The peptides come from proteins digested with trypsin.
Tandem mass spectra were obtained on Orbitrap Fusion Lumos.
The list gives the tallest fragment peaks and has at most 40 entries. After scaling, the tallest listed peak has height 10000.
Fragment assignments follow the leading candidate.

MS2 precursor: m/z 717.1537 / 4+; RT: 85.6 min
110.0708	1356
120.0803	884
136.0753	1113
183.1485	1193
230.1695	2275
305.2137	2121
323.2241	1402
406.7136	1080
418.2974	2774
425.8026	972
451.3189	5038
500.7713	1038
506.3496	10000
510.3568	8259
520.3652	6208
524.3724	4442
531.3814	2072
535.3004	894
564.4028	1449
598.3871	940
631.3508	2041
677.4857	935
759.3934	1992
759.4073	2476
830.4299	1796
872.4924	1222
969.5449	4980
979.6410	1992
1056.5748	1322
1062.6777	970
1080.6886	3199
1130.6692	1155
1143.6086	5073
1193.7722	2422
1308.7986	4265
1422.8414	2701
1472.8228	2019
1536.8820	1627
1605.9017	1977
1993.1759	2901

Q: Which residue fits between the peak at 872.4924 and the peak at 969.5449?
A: The interval measures 97.0525 and matches proline (P), residue mass 97.0528.

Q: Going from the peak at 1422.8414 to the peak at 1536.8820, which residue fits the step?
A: Subtraction gives 114.0406, which matches the residue mass of asparagine (N) (114.0429).

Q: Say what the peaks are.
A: 305.21: cleaved tag, 418.30: b1, 425.80: b2²⁺, 631.35: y5, 759.41: y6, 872.49: y7, 969.54: y8, 979.64: b3, 1056.57: y9, 1062.68: b4-H2O, 1080.69: b4, 1143.61: y10, 1193.77: b5, 1308.80: b6, 1422.84: b7, 1536.88: b8, 1605.90: b9-H2O

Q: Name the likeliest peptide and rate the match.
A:
1. (tmtpro)-LK(tmtpro)ETIDNNSVSSPLQSLQQR (secure, 99%)

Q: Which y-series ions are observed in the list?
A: y5, y6, y7, y8, y9 and y10.

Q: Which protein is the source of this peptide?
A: Eukaryotic translation initiation factor 3 subunit E (Eif3e, P60229), residues 192 to 211.

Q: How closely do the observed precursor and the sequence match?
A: Referenced to the computed m/z of 717.1536, the error is +0.1 ppm.